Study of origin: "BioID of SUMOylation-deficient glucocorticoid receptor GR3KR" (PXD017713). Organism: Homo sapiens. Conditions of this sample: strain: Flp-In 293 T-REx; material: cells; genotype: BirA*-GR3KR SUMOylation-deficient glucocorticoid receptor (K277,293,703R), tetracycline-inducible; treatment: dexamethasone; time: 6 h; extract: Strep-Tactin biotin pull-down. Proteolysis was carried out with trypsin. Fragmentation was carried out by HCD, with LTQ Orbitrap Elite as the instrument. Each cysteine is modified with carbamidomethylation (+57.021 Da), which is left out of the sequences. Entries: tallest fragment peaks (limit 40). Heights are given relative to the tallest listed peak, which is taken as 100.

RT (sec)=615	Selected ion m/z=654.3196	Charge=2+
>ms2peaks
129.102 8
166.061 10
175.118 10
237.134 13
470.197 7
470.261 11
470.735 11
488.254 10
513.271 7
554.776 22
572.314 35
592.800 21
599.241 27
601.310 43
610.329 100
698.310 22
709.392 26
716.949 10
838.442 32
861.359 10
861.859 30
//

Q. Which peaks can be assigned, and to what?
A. y1 (175.118) | y5 (513.271) | y6 (610.329) | y7 (709.392) | y8 (838.442) | y9++ (488.254) | b5 (470.197) | b6 (599.241) | b7 (698.310)

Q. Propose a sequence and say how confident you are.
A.
1. SASSHEVPPGSPR | very strong, 99%

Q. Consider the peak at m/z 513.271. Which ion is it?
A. The signal at m/z 513.271 corresponds to y5, namely the last 5 residues (PGSPR), charge 1+.